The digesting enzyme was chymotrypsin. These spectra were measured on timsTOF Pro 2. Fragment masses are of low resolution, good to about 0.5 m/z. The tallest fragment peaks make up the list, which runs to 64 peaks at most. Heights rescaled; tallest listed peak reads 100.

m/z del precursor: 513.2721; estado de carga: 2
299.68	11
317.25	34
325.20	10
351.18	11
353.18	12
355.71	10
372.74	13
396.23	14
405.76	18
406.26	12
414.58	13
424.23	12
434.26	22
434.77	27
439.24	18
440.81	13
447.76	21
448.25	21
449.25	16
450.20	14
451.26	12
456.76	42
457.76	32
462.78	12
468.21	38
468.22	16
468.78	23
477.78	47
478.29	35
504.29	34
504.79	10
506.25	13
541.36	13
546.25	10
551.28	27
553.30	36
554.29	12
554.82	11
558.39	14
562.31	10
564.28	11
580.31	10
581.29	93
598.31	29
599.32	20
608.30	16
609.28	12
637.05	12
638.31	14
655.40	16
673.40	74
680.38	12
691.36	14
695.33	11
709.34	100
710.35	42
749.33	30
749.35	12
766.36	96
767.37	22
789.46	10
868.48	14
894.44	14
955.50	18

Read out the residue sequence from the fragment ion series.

The neutral mass calculated from the precursor m/z 513.2721 and charge 2+ is 1024.530 Da.

Take water plus a proton (19.018) as the start and read the y series from the C-terminus:
y ion 317.25: +298.23 = residues left unassigned
y ion 558.39: +241.14 = a gap consistent with K/Q + L/I
y ion 673.40: +115.01 = D
Subtracting the last y ion from MH+: 352.14 = residues left unassigned

b series (read from the N-terminus; start 1.007, a proton):
b ion 353.18: +352.17 = residues left unassigned
b ion 468.21: +115.03 = D
b ion 581.29: +113.08 = L/I
b ion 709.34: +128.05 = K/Q
b ion 766.36: +57.02 = G
b ion 894.44: +128.08 = K/Q
From the end of the b ladder to the whole peptide (MH+, less water): 113.09 = L/I

These singly charged ions give only part of the sequence: [gap 352.17]DL(K/Q)G(K/Q)L. Read L as L or I.

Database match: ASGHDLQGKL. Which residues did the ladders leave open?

- ASGH: calculated 352.150, observed 352.17
Total: 1024.530 Da calculated, 1024.530 Da from the precursor.

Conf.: high, 99%
Explained peaks:
b7+	709.34
b8+	766.36
b6+	581.29
y6+	673.40
y9++	477.78
b7+ isotope	710.35
b5+	468.21
y3+	317.25
precursor-H2O++	504.29
b8-NH3+	749.33
y8++	434.26
b8+ isotope	767.37
y7++	405.76
y6-H2O+	655.40
y5+	558.39
b9+	894.44
b7-H2O+	691.36
y5-NH3+	541.36
b4+	353.18
a4+	325.20